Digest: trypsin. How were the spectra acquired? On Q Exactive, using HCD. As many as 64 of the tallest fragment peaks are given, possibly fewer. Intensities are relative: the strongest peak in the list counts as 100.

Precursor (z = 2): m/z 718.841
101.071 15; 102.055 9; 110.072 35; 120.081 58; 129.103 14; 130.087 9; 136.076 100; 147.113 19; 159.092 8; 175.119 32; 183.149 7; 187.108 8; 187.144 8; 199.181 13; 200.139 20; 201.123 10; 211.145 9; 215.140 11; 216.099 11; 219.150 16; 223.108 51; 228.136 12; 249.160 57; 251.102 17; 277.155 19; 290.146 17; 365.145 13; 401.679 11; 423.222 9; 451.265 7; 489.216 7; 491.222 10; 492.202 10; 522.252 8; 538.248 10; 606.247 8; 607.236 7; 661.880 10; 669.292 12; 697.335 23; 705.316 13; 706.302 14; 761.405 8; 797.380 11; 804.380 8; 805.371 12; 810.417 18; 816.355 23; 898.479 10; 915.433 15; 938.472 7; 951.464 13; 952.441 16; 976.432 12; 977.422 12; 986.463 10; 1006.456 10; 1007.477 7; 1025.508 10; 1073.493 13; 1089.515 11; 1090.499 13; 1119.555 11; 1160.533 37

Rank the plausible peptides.
1. LYSSAVFMDFEK [99%]

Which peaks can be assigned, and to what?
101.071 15 unassigned; 102.055 9 imm E; 110.072 35 unassigned; 120.081 58 imm F; 129.103 14 y1-H2O+; 130.087 9 y1-NH3+; 136.076 100 imm Y; 147.113 19 y1+; 159.092 8 unassigned; 175.119 32 unassigned; 183.149 7 unassigned; 187.108 8 unassigned; 187.144 8 unassigned; 199.181 13 unassigned; 200.139 20 unassigned; 201.123 10 unassigned; 211.145 9 unassigned; 215.140 11 unassigned; 216.099 11 unassigned; 219.150 16 unassigned; 223.108 51 unassigned; 228.136 12 unassigned; 249.160 57 a2+; 251.102 17 unassigned; 277.155 19 b2+; 290.146 17 unassigned; 365.145 13 unassigned; 401.679 11 unassigned; 423.222 9 y3+; 451.265 7 unassigned; 489.216 7 unassigned; 491.222 10 unassigned; 492.202 10 unassigned; 522.252 8 b5+; 538.248 10 y4+; 606.247 8 unassigned; 607.236 7 unassigned; 661.880 10 unassigned; 669.292 12 y5+; 697.335 23 unassigned; 705.316 13 unassigned; 706.302 14 unassigned; 761.405 8 unassigned; 797.380 11 unassigned; 804.380 8 unassigned; 805.371 12 unassigned; 810.417 18 unassigned; 816.355 23 y6+; 898.479 10 unassigned; 915.433 15 y7+; 938.472 7 unassigned; 951.464 13 unassigned; 952.441 16 unassigned; 976.432 12 unassigned; 977.422 12 unassigned; 986.463 10 y8+; 1006.456 10 unassigned; 1007.477 7 unassigned; 1025.508 10 unassigned; 1073.493 13 y9+; 1089.515 11 unassigned; 1090.499 13 unassigned; 1119.555 11 unassigned; 1160.533 37 y10+

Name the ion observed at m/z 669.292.
That's y5+ at m/z 669.292, in other words the last 5 residues (MDFEK), charge 1+.

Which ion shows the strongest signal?
m/z 136.076 = imm Y; the immonium ion of tyrosine.

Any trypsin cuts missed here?
No, none.